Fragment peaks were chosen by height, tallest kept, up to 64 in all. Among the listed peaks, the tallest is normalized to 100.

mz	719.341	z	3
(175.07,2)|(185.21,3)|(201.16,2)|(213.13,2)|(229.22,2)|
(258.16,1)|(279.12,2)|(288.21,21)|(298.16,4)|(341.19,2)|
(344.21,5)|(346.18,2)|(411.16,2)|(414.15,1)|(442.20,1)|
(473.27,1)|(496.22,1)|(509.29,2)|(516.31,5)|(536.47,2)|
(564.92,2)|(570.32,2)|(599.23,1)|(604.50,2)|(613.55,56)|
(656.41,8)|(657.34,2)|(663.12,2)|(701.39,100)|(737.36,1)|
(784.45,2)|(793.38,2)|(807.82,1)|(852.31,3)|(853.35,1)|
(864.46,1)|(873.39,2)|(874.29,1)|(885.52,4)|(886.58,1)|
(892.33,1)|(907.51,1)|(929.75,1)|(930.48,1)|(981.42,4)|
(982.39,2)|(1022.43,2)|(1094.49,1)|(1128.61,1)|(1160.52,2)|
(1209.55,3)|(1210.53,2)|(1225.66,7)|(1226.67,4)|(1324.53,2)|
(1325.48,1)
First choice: AGLTNWHAGNIEVGHGMIC[+47.9847]K - very weak
Observed mass: 2155.001 Da
Fragment matches:
298.16,y2

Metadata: Source organism: Homo sapiens. Sample details: material: skeletal muscle biopsy; clinical group: healthy (no neuromuscular disorder); extract: whole tissue protein lysate, tryptic digest. Proteins were digested with trypsin. MS2 spectra: HCD, acquired on Orbitrap Fusion Lumos. Low-resolution MS/MS; allow 0.5 m/z on fragment masses.